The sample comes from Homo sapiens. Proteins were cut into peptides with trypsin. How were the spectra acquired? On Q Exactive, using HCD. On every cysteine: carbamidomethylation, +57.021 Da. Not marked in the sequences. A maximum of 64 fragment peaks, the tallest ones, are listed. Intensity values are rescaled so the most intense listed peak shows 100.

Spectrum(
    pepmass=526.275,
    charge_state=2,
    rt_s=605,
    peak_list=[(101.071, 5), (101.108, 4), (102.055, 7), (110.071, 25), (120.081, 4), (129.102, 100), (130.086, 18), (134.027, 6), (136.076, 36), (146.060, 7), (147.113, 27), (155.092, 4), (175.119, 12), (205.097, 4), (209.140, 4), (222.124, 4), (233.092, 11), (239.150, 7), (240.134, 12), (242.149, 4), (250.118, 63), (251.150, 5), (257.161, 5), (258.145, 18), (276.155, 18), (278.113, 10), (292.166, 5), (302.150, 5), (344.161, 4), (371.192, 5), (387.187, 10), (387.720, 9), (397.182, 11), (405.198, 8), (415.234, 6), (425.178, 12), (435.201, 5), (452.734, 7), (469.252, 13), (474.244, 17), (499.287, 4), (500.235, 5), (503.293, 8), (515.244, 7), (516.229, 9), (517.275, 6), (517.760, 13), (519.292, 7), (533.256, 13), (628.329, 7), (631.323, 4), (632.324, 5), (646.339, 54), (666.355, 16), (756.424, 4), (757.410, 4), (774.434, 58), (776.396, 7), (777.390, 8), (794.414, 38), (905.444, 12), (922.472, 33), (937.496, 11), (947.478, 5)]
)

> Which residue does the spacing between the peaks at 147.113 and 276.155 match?
Gap of 129.042 observed, consistent with residue mass 129.043 for glutamate (E).

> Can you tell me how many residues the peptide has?
The peptide is 8 residues long.

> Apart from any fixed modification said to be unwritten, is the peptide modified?
No modification to report.

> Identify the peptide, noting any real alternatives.
NYKLQEEK
Confidence in the match: confident

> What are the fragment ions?
101.071 immonium Q | 101.108 immonium K | 102.055 immonium E | 129.102 y1-18 | 130.086 y1-17 | 136.076 immonium Y | 147.113 y1 | 242.149 int LQ | 250.118 a2 | 258.145 y2-18 | 276.155 y2 | 278.113 b2 | 292.166 int YK | 371.192 int LQE | 387.187 y3-18 | 387.720 y6^2 | 405.198 y3 | 469.252 y7^2 | 499.287 int KLQE | 500.235 int LQEE | 515.244 y4-18 | 516.229 y4-17 | 517.760 precursor-17^2 | 519.292 b4 | 533.256 y4 | 628.329 y5-18 | 646.339 y5 | 756.424 y6-18 | 757.410 y6-17 | 774.434 y6 | 776.396 b6 | 937.496 y7
Another precursor seems to contribute: KQQYSIQR (2+, m/z 525.79): 175.119 y1 | 257.161 b2 | 503.293 y4 | 666.355 y5 | 794.414 y6 | 922.472 y7